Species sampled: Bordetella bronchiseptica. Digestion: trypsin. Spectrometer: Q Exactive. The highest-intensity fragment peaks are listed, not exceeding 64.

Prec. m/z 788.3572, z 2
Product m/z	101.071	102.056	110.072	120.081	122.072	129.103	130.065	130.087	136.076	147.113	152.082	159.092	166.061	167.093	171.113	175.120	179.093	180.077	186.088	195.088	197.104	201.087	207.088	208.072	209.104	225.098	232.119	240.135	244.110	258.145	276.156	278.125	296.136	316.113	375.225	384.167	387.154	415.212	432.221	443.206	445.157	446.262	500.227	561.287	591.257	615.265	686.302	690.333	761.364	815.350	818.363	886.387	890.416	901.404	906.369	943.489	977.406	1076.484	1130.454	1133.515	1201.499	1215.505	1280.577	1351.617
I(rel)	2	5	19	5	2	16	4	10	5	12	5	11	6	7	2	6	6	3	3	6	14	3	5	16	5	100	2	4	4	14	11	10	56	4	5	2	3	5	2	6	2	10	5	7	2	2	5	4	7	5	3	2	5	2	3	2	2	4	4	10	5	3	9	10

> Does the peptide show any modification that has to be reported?
No, nothing to report.

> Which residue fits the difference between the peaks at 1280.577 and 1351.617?
Difference 71.040, in line with alanine (A) (residue mass 71.037).

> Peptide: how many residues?
Number of residues: 14.

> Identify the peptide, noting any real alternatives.
SHAFGWEAEDAVEK - very high, 99%

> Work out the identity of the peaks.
{"102.056": "immonium E", "110.072": "immonium H", "120.081": "immonium F", "129.103": "y(1)-H2O", "130.087": "y(1)-NH3", "147.113": "y(1)", "159.092": "immonium W", "171.113": "AV internal", "197.104": "a(2)", "201.087": "EA internal", "207.088": "b(2)-H2O", "209.104": "HA internal", "225.098": "b(2)", "244.110": "GW internal", "258.145": "y(2)-H2O", "276.156": "y(2)", "278.125": "b(3)-H2O", "296.136": "b(3)", "316.113": "AED internal", "375.225": "y(3)", "387.154": "AEDA internal", "415.212": "a(4)", "443.206": "b(4)", "445.157": "EAED internal", "446.262": "y(4)", "500.227": "b(5)", "561.287": "y(5)", "686.302": "b(6)", "690.333": "y(6)", "761.364": "y(7)", "815.350": "b(7)", "886.387": "b(8)", "890.416": "y(8)", "1076.484": "y(9)", "1130.454": "b(10)", "1133.515": "y(10)", "1201.499": "b(11)", "1280.577": "y(11)", "1351.617": "y(12)"}

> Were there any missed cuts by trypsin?
Zero.

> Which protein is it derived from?
Cysteine desulfurase IscS (iscS, A0ABR4R9D3), residues 39 to 52.

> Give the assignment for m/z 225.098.
m/z 225.098 corresponds to b(2), i.e. the first 2 residues (SH), charge 1+.